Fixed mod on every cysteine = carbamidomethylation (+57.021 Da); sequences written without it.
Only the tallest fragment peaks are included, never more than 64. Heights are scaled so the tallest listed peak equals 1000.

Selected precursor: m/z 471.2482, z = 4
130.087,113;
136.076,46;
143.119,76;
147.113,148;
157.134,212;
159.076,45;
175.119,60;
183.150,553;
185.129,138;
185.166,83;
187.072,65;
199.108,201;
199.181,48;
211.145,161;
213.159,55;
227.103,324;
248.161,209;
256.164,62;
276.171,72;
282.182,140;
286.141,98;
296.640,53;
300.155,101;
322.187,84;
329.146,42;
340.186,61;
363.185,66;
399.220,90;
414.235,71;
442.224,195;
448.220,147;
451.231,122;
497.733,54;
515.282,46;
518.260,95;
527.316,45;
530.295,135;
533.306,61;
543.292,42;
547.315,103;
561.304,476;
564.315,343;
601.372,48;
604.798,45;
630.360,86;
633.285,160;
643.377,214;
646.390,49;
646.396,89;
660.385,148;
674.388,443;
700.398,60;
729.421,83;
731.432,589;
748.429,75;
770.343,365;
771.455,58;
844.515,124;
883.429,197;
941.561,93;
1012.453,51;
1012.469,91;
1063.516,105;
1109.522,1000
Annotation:
147.113  y1 +K
518.260  y5
633.285  y6 +D
770.343  y7 +H
883.429  y8 +L
1012.469  y9 +E
1109.522  y10 +P
604.798  y11²⁺ +V
276.171  b2 +FK
448.220  b4 +GD
561.304  b5 +I
674.388  b6 +I
130.087  y1-NH3
497.733  y9-H2O²⁺
543.292  b5-H2O
533.306  a5
646.396  a6
286.141  int(GDI)
340.186  int(PEL)
414.235  int(KGDI)
Sequence: FKGDIIVPELHDAS(fo)GQK
Assignment confidence: moderate
Precursor neutral mass: 1880.964 Da

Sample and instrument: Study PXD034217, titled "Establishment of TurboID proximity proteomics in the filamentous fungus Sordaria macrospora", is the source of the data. Origin (species): Sordaria macrospora. Conditions of this sample: material: mycelium; medium: Sordaria Westergaard's medium with 50 nM biotin and 40 mg/L arginine; time: 4 days growth; treatment: biotin boost 10 µM, 30 min; extract: biotin affinity purification (Strep-Tactin). The enzyme used for digestion was trypsin. The instrument used was Q Exactive HF. Fragment peaks have been charge-reduced to 1+ wherever their charge could be determined.